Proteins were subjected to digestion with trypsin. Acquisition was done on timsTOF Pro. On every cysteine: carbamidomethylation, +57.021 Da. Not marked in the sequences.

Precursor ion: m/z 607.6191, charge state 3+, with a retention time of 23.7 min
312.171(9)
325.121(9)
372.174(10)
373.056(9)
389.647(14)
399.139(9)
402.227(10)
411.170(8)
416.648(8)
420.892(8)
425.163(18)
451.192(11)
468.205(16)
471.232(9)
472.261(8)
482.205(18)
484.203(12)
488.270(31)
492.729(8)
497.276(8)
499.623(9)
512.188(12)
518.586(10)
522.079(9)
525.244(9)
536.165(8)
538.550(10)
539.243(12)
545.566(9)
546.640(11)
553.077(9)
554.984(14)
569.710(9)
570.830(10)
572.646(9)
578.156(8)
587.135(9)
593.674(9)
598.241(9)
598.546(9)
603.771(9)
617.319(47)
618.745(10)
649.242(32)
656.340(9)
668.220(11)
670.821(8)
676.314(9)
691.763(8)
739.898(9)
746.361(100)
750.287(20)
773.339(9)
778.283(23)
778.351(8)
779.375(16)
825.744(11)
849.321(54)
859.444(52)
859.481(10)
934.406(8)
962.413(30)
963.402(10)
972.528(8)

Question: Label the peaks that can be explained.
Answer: y5 617.319, y6 746.361, y7 859.444, y8 972.528, b4 512.188, b5 649.242, b6 778.283, b6++ 389.647, b7 849.321, b7++ 425.163, b8 962.413, y13-NH3++ 779.375, b7-NH3++ 416.648, a6 750.287, a8 934.406, int IEE 372.174

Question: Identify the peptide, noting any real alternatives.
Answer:
1) DMQHHEAIIEEAEIR, 99%

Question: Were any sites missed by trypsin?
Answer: No site was missed.

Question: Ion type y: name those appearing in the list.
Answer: y5, y6, y7 and y8.

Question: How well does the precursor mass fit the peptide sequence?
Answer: -9.2 ppm, based on a calculated m/z of 607.6247.

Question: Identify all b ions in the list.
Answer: b4, b5, b6, b7 and b8.